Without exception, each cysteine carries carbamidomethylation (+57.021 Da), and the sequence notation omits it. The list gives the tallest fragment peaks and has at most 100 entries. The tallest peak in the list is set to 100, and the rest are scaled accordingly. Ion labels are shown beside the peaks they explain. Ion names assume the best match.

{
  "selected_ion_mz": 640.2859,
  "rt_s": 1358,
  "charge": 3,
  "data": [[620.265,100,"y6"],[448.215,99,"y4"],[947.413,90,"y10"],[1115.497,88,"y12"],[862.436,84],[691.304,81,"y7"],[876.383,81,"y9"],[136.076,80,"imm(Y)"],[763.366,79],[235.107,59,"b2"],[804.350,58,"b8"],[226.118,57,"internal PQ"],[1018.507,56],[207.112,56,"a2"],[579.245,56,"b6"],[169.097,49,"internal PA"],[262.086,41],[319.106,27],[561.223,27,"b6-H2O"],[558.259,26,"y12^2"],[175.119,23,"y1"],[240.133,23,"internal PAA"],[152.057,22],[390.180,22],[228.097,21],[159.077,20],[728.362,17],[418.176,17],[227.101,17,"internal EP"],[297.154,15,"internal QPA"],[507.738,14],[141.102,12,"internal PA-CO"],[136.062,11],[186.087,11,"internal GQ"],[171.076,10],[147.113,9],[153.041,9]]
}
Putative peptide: YAAGSEPQPAAGQAGDGSER
Probability: 0.90
Competing matches: none close
Formula: C78H119N25O32
Monoisotopic mass: 1917.8453 Da
Precursor error: -4.9 ppm
Share of listed intensity explained: 71%
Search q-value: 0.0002
Organism: Phaeocystis antarctica

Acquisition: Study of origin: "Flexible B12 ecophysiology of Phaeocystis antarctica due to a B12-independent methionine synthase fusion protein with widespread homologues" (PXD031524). The sample was taken from Phaeocystis antarctica. Tryptic digests of culture proteins; trap and C18 reverse-phase nano-LC (140 min gradient) on a Q Exactive Orbitrap, data-dependent top-10 MS2, label-free. The proteins had been digested by trypsin. Instrument of acquisition: Q Exactive.